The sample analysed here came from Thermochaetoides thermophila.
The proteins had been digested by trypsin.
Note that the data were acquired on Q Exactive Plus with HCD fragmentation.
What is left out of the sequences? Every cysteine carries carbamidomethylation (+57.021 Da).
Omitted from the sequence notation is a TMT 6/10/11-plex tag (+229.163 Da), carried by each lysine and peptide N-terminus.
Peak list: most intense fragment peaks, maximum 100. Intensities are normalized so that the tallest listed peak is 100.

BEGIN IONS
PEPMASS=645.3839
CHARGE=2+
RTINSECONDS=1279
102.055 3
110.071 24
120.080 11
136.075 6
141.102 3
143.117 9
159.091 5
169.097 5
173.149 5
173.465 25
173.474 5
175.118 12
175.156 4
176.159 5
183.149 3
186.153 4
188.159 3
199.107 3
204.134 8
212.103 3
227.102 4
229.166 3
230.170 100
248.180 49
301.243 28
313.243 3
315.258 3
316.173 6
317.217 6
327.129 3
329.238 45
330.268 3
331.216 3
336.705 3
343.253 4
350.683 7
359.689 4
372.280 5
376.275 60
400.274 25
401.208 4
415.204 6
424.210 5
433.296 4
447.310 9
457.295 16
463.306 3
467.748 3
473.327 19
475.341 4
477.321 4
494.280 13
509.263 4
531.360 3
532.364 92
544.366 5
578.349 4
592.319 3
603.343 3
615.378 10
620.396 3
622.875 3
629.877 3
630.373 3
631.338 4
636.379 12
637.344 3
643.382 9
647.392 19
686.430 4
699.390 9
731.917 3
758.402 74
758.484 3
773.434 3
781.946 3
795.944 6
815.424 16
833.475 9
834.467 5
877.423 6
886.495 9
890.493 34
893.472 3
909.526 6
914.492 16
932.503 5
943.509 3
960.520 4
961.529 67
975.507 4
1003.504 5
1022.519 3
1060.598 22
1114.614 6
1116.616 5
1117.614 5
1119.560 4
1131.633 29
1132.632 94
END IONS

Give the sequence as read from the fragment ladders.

The precursor at m/z 645.3839, charge 2+, has a neutral mass of 1288.753 Da.

y fragments, read from the C-terminus, starting with one water and one proton (19.018):
y1 376.275: +357.257 = K(+229.16)
y2 475.341: +99.066 = V
y3 532.364: +57.023 = G
y4 647.392: +115.028 = D
y5 833.475: +186.083 = W
y6 890.493: +57.018 = G
y7 961.529: +71.036 = A
The last y ion falls 328.23 short of MH+, which corresponds to V with the terminal +229.16

In the b series, reading runs from the N-terminus and begins at a proton (1.007):
b1 329.238: +328.231 = V with the terminal +229.16
b2 400.274: +71.036 = A
b3 457.295: +57.021 = G
b4 643.382: +186.087 = W
b5 758.402: +115.020 = D
b6 815.424: +57.022 = G
b7 914.492: +99.068 = V
Going from the last b ion to the whole peptide (MH+ minus water): 357.26 = K(+229.16)

Matched to VAGWDGVK, 1288.755 Da calc.

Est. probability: 0.99
Fragment matches:
* 230.170 = tag ion
* 532.364 = y(3)
* 758.402 = b(5)
* 961.529 = y(7)
* 376.275 = y(1)
* 329.238 = b(1)
* 890.493 = y(6)
* 301.243 = a(1)
* 400.274 = b(2)
* 647.392 = y(4)
* 914.492 = b(7)
* 457.295 = b(3)
* 815.424 = b(6)
* 636.379 = p-H2O^2+
* 615.378 = a(4)
* 886.495 = a(7)
* 833.475 = y(5)
* 643.382 = b(4)
* 159.091 = imm W
* 372.280 = a(2)
* 475.341 = y(2)
* 943.509 = y(7)-H2O